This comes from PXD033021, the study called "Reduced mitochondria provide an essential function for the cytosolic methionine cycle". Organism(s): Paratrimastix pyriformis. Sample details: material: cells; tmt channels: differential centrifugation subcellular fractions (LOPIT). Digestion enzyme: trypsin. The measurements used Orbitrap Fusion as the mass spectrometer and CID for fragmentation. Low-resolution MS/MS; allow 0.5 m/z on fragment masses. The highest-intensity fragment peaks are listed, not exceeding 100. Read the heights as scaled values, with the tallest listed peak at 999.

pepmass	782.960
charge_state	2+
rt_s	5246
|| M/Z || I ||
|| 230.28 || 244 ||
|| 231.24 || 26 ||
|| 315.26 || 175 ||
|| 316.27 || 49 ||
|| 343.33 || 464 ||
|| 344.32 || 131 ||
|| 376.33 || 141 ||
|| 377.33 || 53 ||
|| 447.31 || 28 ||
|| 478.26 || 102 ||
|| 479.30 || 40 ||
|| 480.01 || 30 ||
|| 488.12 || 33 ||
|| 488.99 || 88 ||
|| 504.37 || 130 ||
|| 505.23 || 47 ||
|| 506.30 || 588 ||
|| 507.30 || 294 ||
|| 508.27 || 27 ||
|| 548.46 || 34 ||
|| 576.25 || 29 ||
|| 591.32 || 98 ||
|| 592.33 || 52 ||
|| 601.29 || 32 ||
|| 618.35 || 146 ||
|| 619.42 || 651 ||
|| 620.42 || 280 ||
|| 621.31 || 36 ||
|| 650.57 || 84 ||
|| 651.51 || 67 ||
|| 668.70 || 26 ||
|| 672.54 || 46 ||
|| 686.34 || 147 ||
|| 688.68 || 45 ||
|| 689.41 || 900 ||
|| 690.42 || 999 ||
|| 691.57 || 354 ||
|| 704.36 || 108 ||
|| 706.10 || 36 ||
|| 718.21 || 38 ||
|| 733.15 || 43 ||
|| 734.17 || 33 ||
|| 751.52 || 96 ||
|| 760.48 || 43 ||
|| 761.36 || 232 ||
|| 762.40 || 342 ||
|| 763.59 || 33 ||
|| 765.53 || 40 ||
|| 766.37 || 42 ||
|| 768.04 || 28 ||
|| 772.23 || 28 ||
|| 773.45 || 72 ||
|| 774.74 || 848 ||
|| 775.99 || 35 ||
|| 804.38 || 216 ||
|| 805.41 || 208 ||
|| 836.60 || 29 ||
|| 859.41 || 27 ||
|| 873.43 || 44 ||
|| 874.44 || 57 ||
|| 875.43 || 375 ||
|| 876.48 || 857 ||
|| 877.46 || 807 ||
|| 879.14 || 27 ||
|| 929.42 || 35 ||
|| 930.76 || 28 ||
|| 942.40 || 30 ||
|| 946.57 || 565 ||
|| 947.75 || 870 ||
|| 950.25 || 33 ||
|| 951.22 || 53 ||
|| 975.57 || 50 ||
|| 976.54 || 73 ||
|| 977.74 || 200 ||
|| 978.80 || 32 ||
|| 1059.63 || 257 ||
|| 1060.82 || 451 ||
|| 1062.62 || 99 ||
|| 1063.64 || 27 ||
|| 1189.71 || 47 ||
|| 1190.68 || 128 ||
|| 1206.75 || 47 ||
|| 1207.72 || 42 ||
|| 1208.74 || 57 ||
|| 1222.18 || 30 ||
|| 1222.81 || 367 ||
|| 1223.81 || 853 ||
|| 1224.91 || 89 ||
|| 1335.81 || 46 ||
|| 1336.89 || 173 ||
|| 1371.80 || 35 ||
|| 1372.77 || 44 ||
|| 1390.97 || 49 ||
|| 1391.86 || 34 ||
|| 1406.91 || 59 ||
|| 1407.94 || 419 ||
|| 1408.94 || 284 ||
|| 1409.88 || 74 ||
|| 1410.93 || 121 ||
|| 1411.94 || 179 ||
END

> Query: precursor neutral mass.
It comes to 1563.905 Da, via (m/z − 1.00728) × 2.

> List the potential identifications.
[+229.1629]-IYIAADANQK[+229.1629]
How sure: firm

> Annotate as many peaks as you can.
  376.33 y(1)
  504.37 y(2)
  618.35 y(3)
  689.41 y(4)
  804.38 y(5)
  875.43 y(6)
  946.57 y(7)
  1059.63 y(8)
  1222.81 y(9)
  343.33 b(1)
  506.30 b(2)
  619.42 b(3)
  690.42 b(4)
  761.36 b(5)
  876.48 b(6)
  1189.71 b(9)
  315.26 a(1)
  478.26 a(2)
  591.32 a(3)
  505.23 y(2) iso1
  620.42 b(3) iso1
  691.57 b(4) iso1